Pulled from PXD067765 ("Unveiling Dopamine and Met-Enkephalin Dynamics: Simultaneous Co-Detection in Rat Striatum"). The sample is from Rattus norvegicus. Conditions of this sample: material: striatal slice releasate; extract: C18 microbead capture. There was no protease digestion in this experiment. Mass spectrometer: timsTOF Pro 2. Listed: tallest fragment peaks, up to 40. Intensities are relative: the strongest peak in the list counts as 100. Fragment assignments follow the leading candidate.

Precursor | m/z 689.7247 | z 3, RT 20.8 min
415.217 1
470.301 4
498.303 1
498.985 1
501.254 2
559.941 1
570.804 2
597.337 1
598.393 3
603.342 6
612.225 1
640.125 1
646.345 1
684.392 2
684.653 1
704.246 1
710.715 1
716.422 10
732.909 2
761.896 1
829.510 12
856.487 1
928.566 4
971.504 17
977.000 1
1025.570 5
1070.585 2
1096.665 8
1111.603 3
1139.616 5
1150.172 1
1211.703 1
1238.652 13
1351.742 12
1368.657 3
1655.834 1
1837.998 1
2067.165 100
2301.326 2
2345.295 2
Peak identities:
603.342 → y5
716.422 → y6
829.510 → y7
928.566 → y8
1096.665 → y10
1211.703 → y11
470.301 → b4
598.393 → b5
856.487 → b7
971.504 → b8
1139.616 → b10
1238.652 → b11
1351.742 → b12
732.909 → b13++
498.303 → y4-H2O
597.337 → y11-H2O++
1111.603 → a10
2067.165 → parent
Candidate peptides: {"RSLLKEEDPAVLISEVLR": 0.90}
Elemental formula: C91H159N25O29
Monoisotopic mass: 2066.1736 Da
Intensity explained: 85%
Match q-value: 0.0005
Precursor neutral mass: 2066.152 Da